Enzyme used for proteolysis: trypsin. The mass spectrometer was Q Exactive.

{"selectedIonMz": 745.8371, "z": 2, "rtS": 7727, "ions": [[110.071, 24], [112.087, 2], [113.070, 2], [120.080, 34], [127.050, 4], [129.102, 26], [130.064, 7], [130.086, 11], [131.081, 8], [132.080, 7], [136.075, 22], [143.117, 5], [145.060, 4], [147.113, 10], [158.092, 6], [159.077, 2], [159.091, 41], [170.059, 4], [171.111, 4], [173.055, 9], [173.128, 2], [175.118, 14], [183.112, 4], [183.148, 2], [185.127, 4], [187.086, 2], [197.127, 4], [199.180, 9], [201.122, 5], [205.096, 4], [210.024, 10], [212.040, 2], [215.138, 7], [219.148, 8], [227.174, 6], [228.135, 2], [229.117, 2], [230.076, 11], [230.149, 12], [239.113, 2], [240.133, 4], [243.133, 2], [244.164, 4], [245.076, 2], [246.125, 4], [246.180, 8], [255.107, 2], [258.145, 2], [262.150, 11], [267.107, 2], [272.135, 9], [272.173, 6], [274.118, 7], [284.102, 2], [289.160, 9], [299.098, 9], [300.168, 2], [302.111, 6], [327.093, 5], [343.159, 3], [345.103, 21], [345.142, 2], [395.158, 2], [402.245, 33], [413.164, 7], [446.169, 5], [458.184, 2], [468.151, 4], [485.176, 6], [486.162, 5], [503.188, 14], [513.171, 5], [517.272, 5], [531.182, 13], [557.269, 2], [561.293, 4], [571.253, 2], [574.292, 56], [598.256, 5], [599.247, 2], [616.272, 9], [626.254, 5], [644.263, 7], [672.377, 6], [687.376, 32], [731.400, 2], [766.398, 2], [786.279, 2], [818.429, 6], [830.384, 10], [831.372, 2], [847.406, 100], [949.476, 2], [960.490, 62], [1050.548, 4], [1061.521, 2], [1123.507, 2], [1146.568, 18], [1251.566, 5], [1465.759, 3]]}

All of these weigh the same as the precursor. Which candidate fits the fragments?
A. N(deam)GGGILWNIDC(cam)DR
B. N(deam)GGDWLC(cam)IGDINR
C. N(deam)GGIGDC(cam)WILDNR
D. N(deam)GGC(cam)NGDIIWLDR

Choice B, N(deam)GGDWLC(cam)IGDINR. The matched b and y ions number 3 for A, 14 for B, 6 for C and 3 for D.

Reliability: confident
Fragment ions: imm R-NH3 at 112.087 | int IG-CO at 143.117 | a2 at 145.060 | y1-NH3 at 158.092 | imm W at 159.091 | int IG at 171.111 | b2 at 173.055 | y1 at 175.118 | int DI-CO at 201.122 | int IN at 228.135 | int DI at 229.117 | b3 at 230.076 | int LC(cam)-CO at 246.125 | y2-NH3 at 272.135 | int WL-CO at 272.173 | int LC(cam) at 274.118 | y2 at 289.160 | int WL at 300.168 | int DW at 302.111 | b4-H2O at 327.093 | int DIN at 343.159 | b4 at 345.103 | y3 at 402.245 | int C(cam)IGD at 446.169 | a5 at 503.188 | b5-H2O at 513.171 | y4 at 517.272 | b5 at 531.182 | y5-NH3 at 557.269 | y5 at 574.292 | a6 at 616.272 | b6-H2O at 626.254 | b6 at 644.263 | y6 at 687.376 | b7-H2O at 786.279 | y7-NH3 at 830.384 | y7 at 847.406 | y8 at 960.490 | y9 at 1146.568